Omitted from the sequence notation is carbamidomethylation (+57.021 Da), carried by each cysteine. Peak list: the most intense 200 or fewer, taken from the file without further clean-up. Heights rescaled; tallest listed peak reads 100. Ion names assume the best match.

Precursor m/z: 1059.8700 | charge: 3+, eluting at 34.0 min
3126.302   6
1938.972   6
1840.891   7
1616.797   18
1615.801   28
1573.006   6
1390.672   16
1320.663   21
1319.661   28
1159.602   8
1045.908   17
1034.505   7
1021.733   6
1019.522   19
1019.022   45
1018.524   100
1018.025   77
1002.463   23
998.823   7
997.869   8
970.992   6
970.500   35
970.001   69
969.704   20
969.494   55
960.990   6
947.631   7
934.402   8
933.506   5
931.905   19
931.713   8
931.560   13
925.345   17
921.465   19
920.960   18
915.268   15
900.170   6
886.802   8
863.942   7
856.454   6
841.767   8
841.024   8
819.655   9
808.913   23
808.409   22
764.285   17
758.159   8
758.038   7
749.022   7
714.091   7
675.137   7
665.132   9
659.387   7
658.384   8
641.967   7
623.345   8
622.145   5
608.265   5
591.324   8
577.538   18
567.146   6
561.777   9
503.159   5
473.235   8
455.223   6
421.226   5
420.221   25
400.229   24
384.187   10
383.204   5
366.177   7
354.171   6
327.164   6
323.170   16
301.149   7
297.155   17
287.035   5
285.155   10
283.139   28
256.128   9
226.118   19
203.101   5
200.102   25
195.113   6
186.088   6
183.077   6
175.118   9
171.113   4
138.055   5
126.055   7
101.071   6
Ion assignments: 101.071 -> Imm-Q, 175.118 -> y1, 183.077 -> b2-NH3, 186.088 -> internal-GQ, 195.113 -> internal-PP, 200.102 -> b2, 203.101 -> internal-TT, 226.118 -> internal-QP, 256.128 -> internal-TPG, 283.139 -> b3-H2O, 297.155 -> internal-PQA, 301.149 -> b3, 323.170 -> internal-QPP, 383.204 -> y3-NH3, 384.187 -> b4-H2O, 400.229 -> y3, 420.221 -> y8-NH3^2+, 455.223 -> b5-H2O, 473.235 -> b5, 808.409 -> y16^2+, 808.913 -> y16^2+ 13C, 856.454 -> y8, 863.942 -> y17-NH3^2+, 920.960 -> y18^2+, 921.465 -> y18^2+ 13C, 960.990 -> y19-NH3^2+, 969.494 -> y19^2+, 970.001 -> y19^2+ 13C, 970.500 -> y19^2+ 13C2, 1018.025 -> y20^2+, 1018.524 -> y20^2+ 13C, 1019.022 -> y20^2+ 13C2, 1019.522 -> y20^2+ 13C3, 1319.661 -> y13, 1320.663 -> y13 13C, 1615.801 -> y16, 1616.797 -> y16 13C, 1840.891 -> b19-NH3
Top candidate: AQTTAQASTPGQPPPQPQAPSHAAGQSALPQR selected as M+1
Conf.: probable
Other contenders: none found
Modified residues: none
Elemental formula: C134H214N44O46
Calculated monoisotopic mass: 3175.5759 Da
Intensity explained: 64%
Cleavages seen: 11 of 31
Precursor neutral mass: 3176.588 Da (M+1 peak)
Residues the ladder does not order: A1-Q2, T4-A5, Q6-Q12, P15-Q16, P17-A19, P20-A24, G25-L29, P30-Q31

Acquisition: The specimen is from Homo sapiens. Experimental condition: material: peripheral blood mononuclear cells; treatment: inflammatory stimulation plus dexamethasone; extract: nuclear proteins; method: Q Exactive LC-MS/MS. Proteins were proteolysed with trypsin. Fragmentation = HCD.